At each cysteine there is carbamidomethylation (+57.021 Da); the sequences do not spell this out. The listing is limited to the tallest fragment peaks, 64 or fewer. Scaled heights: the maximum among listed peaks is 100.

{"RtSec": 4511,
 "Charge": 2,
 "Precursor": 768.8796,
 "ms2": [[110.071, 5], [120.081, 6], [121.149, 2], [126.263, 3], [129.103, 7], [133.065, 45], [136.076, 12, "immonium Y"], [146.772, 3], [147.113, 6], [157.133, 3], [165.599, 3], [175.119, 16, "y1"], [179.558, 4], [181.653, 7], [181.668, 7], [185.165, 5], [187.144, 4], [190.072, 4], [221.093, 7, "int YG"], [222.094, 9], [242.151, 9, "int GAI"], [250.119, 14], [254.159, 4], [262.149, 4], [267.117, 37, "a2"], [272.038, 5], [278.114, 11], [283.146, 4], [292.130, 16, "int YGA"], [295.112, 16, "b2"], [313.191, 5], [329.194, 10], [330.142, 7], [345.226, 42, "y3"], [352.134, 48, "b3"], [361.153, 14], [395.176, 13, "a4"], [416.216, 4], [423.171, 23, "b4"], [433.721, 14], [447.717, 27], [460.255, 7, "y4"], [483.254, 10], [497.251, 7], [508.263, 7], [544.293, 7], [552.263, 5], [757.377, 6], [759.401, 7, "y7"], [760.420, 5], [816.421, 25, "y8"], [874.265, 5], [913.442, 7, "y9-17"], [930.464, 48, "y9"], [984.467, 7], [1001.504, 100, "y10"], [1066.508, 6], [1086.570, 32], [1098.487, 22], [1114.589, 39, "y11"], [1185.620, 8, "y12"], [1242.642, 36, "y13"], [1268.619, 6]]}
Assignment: MYGAIANGGEIDGIR (high)
Formula: C65H105N19O22S | Precursor error: +2.9 ppm | Protein: Esterase/beta-lactamase LipL (lipL, P71778) | Location: 294-308 | Protein's organism: Mycobacterium tuberculosis

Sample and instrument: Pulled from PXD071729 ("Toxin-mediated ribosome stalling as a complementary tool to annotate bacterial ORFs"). The sample material stems from Mycobacterium tuberculosis H37Rv. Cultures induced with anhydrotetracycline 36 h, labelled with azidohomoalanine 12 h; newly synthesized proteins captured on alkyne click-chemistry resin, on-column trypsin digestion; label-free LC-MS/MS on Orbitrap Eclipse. Peptides were generated by digestion with trypsin. Recorded on Orbitrap Eclipse.